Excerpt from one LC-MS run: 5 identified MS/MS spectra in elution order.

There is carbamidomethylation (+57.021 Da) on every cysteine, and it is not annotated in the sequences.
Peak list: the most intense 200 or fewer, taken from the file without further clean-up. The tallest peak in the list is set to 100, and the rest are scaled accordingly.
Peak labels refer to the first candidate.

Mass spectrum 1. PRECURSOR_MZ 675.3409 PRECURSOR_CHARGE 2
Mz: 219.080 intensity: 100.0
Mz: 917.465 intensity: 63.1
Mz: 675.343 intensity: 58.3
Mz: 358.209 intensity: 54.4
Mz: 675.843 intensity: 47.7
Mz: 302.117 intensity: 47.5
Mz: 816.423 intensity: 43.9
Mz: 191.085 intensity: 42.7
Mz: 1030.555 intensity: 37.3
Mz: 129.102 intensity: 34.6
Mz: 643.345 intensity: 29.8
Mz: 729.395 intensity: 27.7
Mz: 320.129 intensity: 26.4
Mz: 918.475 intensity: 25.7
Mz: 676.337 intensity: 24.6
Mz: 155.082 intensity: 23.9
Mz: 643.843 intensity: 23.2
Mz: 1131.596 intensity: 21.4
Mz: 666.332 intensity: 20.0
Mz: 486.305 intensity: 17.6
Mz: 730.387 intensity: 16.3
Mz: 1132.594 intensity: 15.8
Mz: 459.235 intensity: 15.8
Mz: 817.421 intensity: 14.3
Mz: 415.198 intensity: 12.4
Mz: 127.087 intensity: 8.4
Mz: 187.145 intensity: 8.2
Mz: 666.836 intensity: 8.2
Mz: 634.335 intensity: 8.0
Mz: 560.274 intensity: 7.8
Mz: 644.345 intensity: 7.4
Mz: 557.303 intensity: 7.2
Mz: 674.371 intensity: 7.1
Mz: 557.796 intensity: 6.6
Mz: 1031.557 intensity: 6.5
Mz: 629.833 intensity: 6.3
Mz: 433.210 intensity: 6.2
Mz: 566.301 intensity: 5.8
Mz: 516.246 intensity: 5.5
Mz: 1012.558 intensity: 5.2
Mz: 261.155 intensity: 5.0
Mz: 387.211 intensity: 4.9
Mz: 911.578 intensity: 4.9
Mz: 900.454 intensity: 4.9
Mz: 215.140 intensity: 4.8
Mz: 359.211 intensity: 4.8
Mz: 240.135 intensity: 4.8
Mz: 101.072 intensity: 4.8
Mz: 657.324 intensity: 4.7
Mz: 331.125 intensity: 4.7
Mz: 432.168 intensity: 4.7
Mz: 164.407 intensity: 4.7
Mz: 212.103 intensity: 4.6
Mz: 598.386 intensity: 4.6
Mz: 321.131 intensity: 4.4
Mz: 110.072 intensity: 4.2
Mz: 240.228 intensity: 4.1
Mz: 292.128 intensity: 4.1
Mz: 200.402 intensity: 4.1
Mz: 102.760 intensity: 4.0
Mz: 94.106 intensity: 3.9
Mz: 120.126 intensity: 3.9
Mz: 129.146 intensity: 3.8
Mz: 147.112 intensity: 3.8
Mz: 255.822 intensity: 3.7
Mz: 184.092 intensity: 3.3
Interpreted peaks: [(147.112, "y1"), (261.155, "y2"), (358.209, "y3"), (486.305, "y4"), (729.395, "y7"), (816.423, "y8"), (917.465, "y9"), (459.235, "y9(2+)"), (1030.555, "y10"), (1131.596, "y11"), (566.301, "y11(2+)"), (219.080, "b2"), (320.129, "b3"), (433.210, "b4"), (129.102, "y1-18"), (900.454, "y9-17"), (1012.558, "y10-18"), (557.303, "y11-18(2+)"), (557.796, "y11-17(2+)"), (155.082, "b2-64"), (302.117, "b3-18"), (415.198, "b4-18"), (516.246, "b5-18"), (191.085, "a2"), (292.128, "a3"), (643.345, "precursor-64(2+)"), (666.332, "precursor-18(2+)"), (675.343, "precursor(2+)"), (187.145, "internal-TL-28"), (212.103, "internal-PN"), (215.140, "internal-TL"), (331.125, "internal-SGGE"), (321.131, "b3+i"), (359.211, "y3+i"), (643.843, "precursor-64(2+)+i"), (644.345, "precursor-64(2+)+2i"), (666.836, "precursor-18(2+)+i"), (675.843, "precursor(2+)+i"), (817.421, "y8+i"), (918.475, "y9+i"), (1031.557, "y10+i"), (1132.594, "y11+i")]
Sequence: M[Oxidation]ATLTSGGEKPNK (prob. 0.99)
Protein match: G patch domain-containing protein 4 (GPATCH4, Q5T3I0); Protein positions: 112-124; Observed mass: 1348.667 Da

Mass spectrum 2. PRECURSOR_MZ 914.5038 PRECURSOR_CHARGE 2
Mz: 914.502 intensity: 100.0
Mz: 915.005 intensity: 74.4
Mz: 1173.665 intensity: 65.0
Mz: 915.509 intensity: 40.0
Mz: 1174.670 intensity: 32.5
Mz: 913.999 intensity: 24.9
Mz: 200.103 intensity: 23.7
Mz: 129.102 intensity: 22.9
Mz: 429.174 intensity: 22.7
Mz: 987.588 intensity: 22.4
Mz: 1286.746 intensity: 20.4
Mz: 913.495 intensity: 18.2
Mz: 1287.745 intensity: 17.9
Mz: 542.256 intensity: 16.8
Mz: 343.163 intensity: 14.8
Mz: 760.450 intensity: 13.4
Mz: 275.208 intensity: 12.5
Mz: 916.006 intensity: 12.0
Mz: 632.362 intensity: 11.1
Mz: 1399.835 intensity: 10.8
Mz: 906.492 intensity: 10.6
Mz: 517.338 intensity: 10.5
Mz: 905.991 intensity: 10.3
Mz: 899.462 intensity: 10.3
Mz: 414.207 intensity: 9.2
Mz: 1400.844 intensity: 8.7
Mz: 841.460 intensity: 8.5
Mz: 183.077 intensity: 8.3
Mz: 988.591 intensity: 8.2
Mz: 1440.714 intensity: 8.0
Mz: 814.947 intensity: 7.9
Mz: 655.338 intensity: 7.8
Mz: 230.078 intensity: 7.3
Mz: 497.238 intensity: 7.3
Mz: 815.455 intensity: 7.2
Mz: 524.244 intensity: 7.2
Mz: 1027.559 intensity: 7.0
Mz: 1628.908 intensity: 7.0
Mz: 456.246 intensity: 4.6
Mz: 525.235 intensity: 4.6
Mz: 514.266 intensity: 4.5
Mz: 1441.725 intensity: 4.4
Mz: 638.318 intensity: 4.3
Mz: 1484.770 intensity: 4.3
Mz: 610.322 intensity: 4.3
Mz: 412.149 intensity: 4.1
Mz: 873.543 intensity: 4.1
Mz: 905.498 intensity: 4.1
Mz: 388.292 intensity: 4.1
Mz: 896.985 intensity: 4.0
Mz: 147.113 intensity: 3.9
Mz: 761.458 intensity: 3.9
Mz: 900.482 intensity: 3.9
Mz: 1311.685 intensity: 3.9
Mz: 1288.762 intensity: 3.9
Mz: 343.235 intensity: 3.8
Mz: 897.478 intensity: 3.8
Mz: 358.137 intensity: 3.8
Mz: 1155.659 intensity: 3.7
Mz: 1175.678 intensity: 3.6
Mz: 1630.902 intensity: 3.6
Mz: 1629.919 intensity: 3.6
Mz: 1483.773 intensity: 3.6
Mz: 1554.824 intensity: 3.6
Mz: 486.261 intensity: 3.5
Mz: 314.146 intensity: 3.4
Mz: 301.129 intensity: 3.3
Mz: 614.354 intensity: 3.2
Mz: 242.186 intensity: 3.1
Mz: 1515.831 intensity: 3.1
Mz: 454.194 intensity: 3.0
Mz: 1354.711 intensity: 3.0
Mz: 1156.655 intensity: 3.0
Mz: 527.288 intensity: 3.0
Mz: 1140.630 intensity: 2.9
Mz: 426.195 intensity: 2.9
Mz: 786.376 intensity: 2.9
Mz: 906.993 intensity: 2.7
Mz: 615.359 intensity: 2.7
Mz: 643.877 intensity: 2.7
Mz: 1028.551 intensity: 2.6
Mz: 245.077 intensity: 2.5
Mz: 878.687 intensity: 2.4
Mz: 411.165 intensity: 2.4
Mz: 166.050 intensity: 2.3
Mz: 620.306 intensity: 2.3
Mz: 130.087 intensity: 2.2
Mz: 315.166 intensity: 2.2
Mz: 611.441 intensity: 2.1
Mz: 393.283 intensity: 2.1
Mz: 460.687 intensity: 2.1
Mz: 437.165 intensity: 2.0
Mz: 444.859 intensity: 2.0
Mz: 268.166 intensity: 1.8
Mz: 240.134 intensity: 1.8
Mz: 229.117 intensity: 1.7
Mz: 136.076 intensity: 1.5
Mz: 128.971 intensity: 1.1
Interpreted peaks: [(147.113, "y1"), (275.208, "y2"), (388.292, "y3"), (517.338, "y4"), (632.362, "y5"), (760.450, "y6"), (873.543, "y7"), (987.588, "y8"), (1173.665, "y9"), (1286.746, "y10"), (643.877, "y10(2+)"), (1399.835, "y11"), (1628.908, "y13"), (814.947, "y13(2+)"), (200.103, "b2"), (314.146, "b3"), (429.174, "b4"), (542.256, "b5"), (655.338, "b6"), (1311.685, "b11"), (1440.714, "b12"), (841.460, "b14(2+)"), (129.102, "y1-18"), (130.087, "y1-17"), (614.354, "y5-18"), (1155.659, "y9-18"), (183.077, "b2-17"), (411.165, "b4-18"), (412.149, "b4-17"), (524.244, "b5-18"), (525.235, "b5-17"), (638.318, "b6-17"), (514.266, "a5"), (905.498, "precursor-18(2+)"), (905.991, "precursor-17(2+)"), (914.502, "precursor(2+)"), (229.117, "internal-DL"), (230.078, "internal-ND"), (242.186, "internal-IK"), (245.077, "internal-DE"), (301.129, "internal-WN"), (343.163, "internal-NDL"), (358.137, "internal-QND"), (456.246, "internal-NDLI"), (761.458, "y6+i"), (815.455, "y13(2+)+i"), (906.492, "precursor-17(2+)+i"), (906.993, "precursor-17(2+)+2i"), (915.005, "precursor(2+)+i"), (915.509, "precursor(2+)+2i"), (916.006, "precursor(2+)+3i"), (988.591, "y8+i"), (1156.655, "y9-18+i"), (1174.670, "y9+i"), (1175.678, "y9+2i"), (1287.745, "y10+i"), (1400.844, "y11+i"), (1441.725, "b12+i"), (1629.919, "y13+i")]
Sequence: AQNDLIWNIKDELKK (prob. 0.99)
Protein match: Poly [ADP-ribose] polymerase 1 (PARP1, P09874); Protein positions: 240-254; Observed mass: 1826.993 Da

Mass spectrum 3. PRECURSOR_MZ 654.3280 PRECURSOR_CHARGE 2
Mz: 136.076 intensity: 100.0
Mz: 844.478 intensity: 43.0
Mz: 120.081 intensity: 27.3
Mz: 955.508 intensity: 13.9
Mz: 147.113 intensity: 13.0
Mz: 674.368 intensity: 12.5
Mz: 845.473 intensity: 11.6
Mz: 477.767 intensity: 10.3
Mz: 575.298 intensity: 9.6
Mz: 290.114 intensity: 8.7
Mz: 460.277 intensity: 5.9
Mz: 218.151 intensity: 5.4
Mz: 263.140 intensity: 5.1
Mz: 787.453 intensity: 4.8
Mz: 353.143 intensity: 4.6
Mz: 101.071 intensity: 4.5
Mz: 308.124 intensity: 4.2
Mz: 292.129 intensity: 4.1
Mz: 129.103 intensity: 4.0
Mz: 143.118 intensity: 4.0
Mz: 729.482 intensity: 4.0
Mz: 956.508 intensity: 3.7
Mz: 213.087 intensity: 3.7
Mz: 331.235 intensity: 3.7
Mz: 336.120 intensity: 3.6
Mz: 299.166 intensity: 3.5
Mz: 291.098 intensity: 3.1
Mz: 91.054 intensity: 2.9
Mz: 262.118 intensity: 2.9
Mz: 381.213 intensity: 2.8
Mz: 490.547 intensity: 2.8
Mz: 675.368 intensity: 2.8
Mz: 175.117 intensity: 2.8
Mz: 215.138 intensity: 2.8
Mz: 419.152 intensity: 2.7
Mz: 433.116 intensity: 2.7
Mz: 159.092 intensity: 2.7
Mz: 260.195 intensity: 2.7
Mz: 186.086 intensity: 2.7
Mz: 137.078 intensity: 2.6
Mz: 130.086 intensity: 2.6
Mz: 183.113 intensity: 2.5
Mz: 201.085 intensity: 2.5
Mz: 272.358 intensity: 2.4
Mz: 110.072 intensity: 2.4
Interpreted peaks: [(147.113, "y1"), (218.151, "y2"), (331.235, "y3"), (460.277, "y4"), (575.298, "y5"), (674.368, "y6"), (787.453, "y7"), (844.478, "y8"), (336.120, "b3"), (129.103, "y1-18"), (130.086, "y1-17"), (955.508, "y9-17"), (477.767, "y9-18(2+)"), (308.124, "a3"), (186.086, "internal-QG"), (292.129, "internal-YQ"), (101.071, "immonium Q"), (136.076, "immonium Y"), (137.078, "immonium Y+i"), (675.368, "y6+i"), (956.508, "y9-17+i")]
Sequence: N[Deamidated]GYQGLVDELAK (prob. 0.99)
Protein match: Ras GTPase-activating-like protein IQGAP3 (IQGAP3, Q86VI3); Protein positions: 1457-1468; Observed mass: 1306.641 Da

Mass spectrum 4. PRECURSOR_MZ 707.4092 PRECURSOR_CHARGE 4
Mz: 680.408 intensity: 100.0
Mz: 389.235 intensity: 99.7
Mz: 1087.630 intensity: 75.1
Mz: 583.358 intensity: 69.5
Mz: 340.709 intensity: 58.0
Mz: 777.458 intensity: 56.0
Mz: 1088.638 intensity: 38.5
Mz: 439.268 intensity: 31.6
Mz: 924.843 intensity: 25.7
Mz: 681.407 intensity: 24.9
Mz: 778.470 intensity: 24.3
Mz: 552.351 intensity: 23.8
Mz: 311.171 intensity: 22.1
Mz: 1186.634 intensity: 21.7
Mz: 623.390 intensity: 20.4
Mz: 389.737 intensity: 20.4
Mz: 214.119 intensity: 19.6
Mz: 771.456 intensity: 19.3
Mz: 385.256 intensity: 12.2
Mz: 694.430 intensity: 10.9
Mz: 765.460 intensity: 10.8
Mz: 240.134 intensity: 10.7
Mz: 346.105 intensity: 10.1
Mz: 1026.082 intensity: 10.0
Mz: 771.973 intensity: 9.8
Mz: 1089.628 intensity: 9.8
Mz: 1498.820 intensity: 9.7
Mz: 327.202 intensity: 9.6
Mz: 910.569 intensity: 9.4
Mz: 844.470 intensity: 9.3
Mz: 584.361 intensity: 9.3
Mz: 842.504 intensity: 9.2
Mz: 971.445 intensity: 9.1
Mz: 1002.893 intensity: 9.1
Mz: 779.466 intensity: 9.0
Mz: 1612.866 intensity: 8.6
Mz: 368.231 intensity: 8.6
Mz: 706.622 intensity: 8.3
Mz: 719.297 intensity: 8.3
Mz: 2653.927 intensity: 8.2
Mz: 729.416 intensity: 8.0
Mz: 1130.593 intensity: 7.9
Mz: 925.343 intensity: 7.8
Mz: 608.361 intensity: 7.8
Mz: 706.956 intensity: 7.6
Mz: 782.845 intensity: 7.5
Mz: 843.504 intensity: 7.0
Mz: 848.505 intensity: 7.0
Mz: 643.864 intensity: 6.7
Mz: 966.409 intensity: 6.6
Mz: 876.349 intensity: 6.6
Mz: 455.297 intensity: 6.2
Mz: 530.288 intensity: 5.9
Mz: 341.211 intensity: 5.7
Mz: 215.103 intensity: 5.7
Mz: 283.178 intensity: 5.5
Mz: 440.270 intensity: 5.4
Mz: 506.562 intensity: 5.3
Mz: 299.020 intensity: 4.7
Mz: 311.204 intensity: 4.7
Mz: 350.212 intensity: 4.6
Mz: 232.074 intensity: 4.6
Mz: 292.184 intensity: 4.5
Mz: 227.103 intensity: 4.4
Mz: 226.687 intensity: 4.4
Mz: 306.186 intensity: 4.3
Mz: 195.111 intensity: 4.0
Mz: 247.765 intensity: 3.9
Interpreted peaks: [(385.256, "y3"), (583.358, "y5"), (292.184, "y5(2+)"), (680.408, "y6"), (340.709, "y6(2+)"), (777.458, "y7"), (389.235, "y7(2+)"), (848.505, "y8"), (1087.630, "y11"), (608.361, "y12(2+)"), (771.456, "y16(2+)"), (729.416, "b7"), (842.504, "b8"), (1186.634, "b11"), (1498.820, "b15"), (368.231, "y3-17"), (283.178, "y5-18(2+)"), (227.103, "b2-17"), (195.111, "internal-PP"), (214.119, "internal-AAA"), (240.134, "internal-PAA"), (311.171, "internal-PAAA"), (327.202, "internal-AAAL"), (341.211, "y6(2+)+i"), (389.737, "y7(2+)+i"), (584.361, "y5+i"), (681.407, "y6+i"), (843.504, "b8+i"), (1088.638, "y11+i")]
Sequence: KDALTLSLSEQVAAALKPAAAPPPTPLR (prob. 0.90)
Protein match: Transcription factor JunD (JUND, P17535); Protein positions: 47-74; Observed mass: 2825.608 Da

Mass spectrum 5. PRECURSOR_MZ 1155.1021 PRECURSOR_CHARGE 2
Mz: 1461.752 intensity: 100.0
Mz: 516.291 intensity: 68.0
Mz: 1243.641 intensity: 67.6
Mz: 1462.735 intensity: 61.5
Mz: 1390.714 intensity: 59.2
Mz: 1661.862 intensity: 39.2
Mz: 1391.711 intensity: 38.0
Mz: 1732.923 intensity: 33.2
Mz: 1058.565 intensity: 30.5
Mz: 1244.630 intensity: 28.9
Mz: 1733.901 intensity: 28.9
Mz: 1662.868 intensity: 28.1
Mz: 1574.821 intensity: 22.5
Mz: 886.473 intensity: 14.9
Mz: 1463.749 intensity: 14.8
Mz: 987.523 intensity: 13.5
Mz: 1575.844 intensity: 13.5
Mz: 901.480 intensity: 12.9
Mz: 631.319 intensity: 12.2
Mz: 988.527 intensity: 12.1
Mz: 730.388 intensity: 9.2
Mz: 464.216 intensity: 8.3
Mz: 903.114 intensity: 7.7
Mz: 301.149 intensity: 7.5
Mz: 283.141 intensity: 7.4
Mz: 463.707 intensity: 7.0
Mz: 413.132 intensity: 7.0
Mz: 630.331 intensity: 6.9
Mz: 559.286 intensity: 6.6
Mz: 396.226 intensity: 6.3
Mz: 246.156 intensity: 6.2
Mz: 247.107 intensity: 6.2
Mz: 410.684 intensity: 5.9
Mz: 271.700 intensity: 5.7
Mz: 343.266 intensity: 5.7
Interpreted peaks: [(246.156, "y2"), (516.291, "y5"), (631.319, "y6"), (730.388, "y7"), (886.473, "y9"), (987.523, "y10"), (1058.565, "y11"), (1243.641, "y13"), (1390.714, "y14"), (1461.752, "y15"), (1574.821, "y16"), (1661.862, "y17"), (1732.923, "y18"), (464.216, "b5"), (247.107, "b2-18"), (559.286, "b6-18"), (630.331, "b7-18"), (901.480, "b10-18"), (1462.735, "b16-18"), (988.527, "y10+i"), (1391.711, "y14+i"), (1463.749, "b16-18+i"), (1662.868, "y17+i")]
Sequence: YTAGAIASIAFGQATGVVDGNVAR (prob. 0.99)
Protein match: Adenine DNA glycosylase (MUTYH, Q9UIF7); Protein positions: 215-238; Observed mass: 2308.190 Da

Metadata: Taxon: Homo sapiens. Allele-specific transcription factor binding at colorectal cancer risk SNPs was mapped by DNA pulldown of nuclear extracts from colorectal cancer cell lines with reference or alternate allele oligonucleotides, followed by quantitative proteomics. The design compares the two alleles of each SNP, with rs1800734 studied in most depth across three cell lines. Proteolysis was carried out with trypsin. Fragmentation mode: HCD.